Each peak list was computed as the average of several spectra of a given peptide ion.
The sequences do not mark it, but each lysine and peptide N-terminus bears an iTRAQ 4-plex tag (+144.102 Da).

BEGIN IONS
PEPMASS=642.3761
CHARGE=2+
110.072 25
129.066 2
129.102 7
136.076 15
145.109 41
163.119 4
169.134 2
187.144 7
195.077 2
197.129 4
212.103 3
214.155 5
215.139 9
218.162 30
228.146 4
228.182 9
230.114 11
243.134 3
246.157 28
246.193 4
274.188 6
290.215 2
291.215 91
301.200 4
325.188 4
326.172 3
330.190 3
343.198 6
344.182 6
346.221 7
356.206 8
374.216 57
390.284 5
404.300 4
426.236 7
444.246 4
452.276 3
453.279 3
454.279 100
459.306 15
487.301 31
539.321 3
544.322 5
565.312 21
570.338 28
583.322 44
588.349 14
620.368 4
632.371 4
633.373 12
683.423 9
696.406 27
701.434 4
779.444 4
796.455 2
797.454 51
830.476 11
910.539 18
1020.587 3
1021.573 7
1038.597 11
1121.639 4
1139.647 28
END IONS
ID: TQITIEYK
Posterior probability: 99%
Theoretical neutral mass: 1282.7376 Da | Intensity explained: 82% | Cleavages seen: 7 of 7 | Residues the ladder does not order: none
Fragment assignments: [(291.22, "y1"), (454.28, "y2"), (583.32, "y3"), (696.41, "y4"), (797.45, "y5"), (910.54, "y6"), (1038.60, "y7"), (246.16, "b1"), (374.22, "b2"), (487.30, "b3"), (588.35, "b4"), (701.43, "b5"), (830.48, "b6"), (274.19, "y1-NH3"), (565.31, "y3-H2O"), (779.44, "y5-H2O"), (1020.59, "y7-H2O"), (1021.57, "y7-NH3"), (356.21, "b2-H2O"), (570.34, "b4-H2O"), (683.42, "b5-H2O"), (218.16, "a1"), (346.22, "a2"), (459.31, "a3"), (633.37, "prec-H2O²⁺"), (187.14, "internal-IT-CO"), (197.13, "internal-IT-H2O"), (215.14, "internal-IT"), (243.13, "internal-IE"), (325.19, "internal-QIT-H2O"), (326.17, "internal-TIE-H2O"), (343.20, "internal-QIT"), (344.18, "internal-TIE"), (136.08, "immonium Y"), (145.11, "whole tag")]

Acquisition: Taxon: Plasmodium falciparum. Precursor fragmentation: HCD.